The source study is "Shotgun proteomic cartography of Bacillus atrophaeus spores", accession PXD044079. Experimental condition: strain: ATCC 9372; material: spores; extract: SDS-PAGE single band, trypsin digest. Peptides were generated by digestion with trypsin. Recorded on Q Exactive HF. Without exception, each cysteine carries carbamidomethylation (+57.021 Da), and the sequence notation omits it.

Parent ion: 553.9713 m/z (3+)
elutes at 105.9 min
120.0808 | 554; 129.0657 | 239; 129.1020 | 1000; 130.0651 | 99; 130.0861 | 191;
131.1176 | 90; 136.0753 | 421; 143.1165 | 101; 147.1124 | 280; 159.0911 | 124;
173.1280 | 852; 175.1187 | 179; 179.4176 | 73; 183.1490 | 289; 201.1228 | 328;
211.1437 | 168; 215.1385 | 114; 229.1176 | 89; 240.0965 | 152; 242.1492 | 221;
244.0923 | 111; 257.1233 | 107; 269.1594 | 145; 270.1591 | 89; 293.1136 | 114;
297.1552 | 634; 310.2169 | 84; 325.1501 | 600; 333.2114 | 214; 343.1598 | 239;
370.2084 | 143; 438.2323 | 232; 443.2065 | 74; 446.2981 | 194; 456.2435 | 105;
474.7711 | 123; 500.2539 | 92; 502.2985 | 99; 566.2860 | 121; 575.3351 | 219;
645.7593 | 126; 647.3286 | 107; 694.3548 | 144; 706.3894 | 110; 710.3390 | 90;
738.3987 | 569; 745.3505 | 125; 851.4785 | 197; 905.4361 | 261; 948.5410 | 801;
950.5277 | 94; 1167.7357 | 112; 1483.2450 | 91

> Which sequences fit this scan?
EGGVLQQPLYELSVK (0.99)

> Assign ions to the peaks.
mz,ion
129.1020,y1-H2O+
130.0861,y1-NH3+
136.0753,imm. Y
147.1124,y1+
173.1280,internal LS-CO
183.1490,internal PL-CO
201.1228,internal LS
211.1437,internal PL
215.1385,y4-NH3++
242.1492,internal LQ
244.0923,b3+
257.1233,internal QQ
293.1136,internal YE
325.1501,b4-H2O+
333.2114,y3+
343.1598,b4+
370.2084,internal LQQ
438.2323,b5-H2O+
446.2981,y4+
456.2435,b5+
474.7711,y8++
566.2860,b6-H2O+
575.3351,y5+
694.3548,b7-H2O+
738.3987,y6+
851.4785,y7+
948.5410,y8+

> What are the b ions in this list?
b3, b4 and b5.

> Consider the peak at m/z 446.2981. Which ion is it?
Identity of m/z 446.2981: y4+ - the last 4 residues (LSVK), charge 1+.

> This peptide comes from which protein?
Large ribosomal subunit protein bL25 (rplY, A0ABM5M3G2), residues 116 to 130.